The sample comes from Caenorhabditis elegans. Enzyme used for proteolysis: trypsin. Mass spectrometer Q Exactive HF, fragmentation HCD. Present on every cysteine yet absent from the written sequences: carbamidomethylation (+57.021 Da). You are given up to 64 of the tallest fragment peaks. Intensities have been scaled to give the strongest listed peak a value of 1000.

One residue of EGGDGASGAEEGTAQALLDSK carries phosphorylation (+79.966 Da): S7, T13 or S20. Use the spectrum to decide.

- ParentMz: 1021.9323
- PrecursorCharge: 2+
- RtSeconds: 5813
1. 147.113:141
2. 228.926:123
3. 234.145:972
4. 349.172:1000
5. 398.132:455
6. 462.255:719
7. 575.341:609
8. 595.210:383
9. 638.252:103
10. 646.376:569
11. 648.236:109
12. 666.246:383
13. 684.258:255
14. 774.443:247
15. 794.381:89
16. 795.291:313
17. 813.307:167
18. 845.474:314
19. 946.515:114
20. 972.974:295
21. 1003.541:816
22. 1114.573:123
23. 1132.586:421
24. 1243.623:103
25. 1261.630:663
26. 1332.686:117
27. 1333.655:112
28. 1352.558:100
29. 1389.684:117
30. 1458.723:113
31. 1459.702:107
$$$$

The peptide is EGGDGAS(+79.97)GAEEGTAQALLDSK; the site is S7. For y10 at 1003.541, y11 at 1132.586 and y12 at 1261.630, S7 gives a match and placement on T13 gives none. The modification must be on S7, not on S20, to fit y2 at 234.145, y3 at 349.172 and y10 at 1003.541.

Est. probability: 99%
Peak annotations:
| m/z | ion |
|---|---|
| 147.113 | y1 |
| 234.145 | y2 |
| 349.172 | y3 |
| 462.255 | y4 |
| 575.341 | y5 |
| 646.376 | y6 |
| 774.443 | y7 |
| 845.474 | y8 |
| 946.515 | y9 |
| 1003.541 | y10 |
| 1132.586 | y11 |
| 1261.630 | y12 |
| 1389.684 | y14 |
| 1114.573 | y11-H2O |
| 1243.623 | y12-H2O |
| 1458.723 | y15-H3PO4 |
| 398.132 | b5-H2O |
| 684.258 | b9-H3PO4 |
| 813.307 | b10-H3PO4 |